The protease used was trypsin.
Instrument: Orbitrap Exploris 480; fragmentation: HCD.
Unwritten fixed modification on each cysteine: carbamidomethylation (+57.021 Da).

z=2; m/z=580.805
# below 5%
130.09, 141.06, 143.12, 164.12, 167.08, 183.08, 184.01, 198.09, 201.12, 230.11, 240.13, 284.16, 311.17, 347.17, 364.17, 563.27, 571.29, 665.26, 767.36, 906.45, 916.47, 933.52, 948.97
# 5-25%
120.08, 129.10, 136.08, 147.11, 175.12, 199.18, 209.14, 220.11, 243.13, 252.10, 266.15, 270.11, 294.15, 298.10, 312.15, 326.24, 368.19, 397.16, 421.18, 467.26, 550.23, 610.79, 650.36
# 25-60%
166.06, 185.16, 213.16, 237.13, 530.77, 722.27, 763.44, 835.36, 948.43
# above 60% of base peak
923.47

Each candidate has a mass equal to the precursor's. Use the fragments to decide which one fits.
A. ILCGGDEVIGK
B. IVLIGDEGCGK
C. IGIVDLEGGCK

Best fit: B

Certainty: confident
Peak labels:
a2	185.16
b2	213.16
y7	722.27
y9	948.43
y8	835.36
b3	326.24
y1-H2O	129.10
y1	147.11
y5	550.23
y4	421.18
y1-NH3	130.09
y3	364.17
y6	665.26